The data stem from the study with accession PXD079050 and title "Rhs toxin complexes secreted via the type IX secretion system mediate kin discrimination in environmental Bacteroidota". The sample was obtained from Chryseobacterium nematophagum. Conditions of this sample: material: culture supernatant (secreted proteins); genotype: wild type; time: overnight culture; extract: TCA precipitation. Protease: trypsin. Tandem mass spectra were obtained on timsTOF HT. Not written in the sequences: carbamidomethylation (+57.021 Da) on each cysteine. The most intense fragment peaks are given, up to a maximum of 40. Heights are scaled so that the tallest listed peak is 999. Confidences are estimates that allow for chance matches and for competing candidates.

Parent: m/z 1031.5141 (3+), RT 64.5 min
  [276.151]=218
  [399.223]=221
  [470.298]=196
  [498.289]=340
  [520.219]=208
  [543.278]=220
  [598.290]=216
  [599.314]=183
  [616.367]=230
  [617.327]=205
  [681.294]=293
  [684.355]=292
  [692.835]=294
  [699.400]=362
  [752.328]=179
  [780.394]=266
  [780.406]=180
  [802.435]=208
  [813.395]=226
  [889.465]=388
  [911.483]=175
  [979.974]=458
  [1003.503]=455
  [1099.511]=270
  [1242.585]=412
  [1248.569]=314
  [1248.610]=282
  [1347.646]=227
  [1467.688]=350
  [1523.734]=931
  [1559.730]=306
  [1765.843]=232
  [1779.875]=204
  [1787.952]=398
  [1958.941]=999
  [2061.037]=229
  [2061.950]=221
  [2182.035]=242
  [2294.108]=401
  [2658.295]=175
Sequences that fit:
* SVTFYSILGTQVANYTVNMNSGEINIEK [highly likely]
Modifications: none
Chemical formula: C136H214N34O46S
Theoretical neutral mass: 3091.5172 Da
Matched intensity: 26%
Bond coverage: 10 of 27
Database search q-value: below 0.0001
Precursor neutral mass: 3091.520 Da
Order taken from the database: S1-F4, S6-L8, G9-T16, N18-M19, G22-E23, I24-I26, E27-K28
Fragment assignments: 276.151 y2, 598.290 b5, 616.367 y5, 780.394 b7-18, 802.435 y7, 889.465 y8, 911.483 b8, 1003.503 y9, 1248.569 y11, 1347.646 y12, 2182.035 y20, 2658.295 y24